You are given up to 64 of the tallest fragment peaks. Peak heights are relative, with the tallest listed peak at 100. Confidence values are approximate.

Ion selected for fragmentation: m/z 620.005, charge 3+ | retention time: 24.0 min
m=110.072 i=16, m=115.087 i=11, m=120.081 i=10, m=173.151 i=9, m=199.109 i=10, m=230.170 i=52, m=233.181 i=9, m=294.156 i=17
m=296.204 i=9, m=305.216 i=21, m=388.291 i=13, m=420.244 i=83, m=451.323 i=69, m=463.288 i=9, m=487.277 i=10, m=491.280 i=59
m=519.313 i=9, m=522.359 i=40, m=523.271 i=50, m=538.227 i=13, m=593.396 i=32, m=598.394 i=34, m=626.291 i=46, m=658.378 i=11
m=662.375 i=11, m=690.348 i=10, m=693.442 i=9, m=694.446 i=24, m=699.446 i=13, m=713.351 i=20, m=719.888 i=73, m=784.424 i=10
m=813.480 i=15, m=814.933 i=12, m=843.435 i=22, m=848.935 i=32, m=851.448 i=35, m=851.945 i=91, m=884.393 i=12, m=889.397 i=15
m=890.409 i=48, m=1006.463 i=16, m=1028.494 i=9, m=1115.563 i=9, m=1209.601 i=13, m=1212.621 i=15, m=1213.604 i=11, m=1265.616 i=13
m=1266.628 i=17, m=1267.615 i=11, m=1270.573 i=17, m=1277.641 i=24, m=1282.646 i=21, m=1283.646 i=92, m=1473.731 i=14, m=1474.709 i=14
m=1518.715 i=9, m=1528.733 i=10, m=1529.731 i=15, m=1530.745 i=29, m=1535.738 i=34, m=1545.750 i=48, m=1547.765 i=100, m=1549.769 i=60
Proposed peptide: (tmtpro)-DAPGREDNTFK(tmtpro), probability 99%
Mods: a TMTpro tag on the N-terminus and a TMTpro tag on K11
Formula: C68[13C]14H130N18[15N]4O26
Protein match: Myelin basic protein (Mbp, P04370)
Residues: 98-108
Organism: Mus musculus
Measured neutral mass: 1856.993 Da
Residues the ladder does not order: P3-D7
Fragment annotation: 120.081 [imm F], 305.216 [tag ion], 420.244 [b1], 451.323 [y1], 463.288 [a2], 491.280 [b2], 523.271 [b7^2], 598.394 [y2], 699.446 [y3], 719.888 [y10^2], 784.424 [b5-NH3], 813.480 [y4], 1028.494 [b7-NH3]

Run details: The origin of the sample is Mus musculus. Sample conditions: material: medial prefrontal cortex. Digestion: trypsin. These spectra were measured on Orbitrap Fusion Lumos.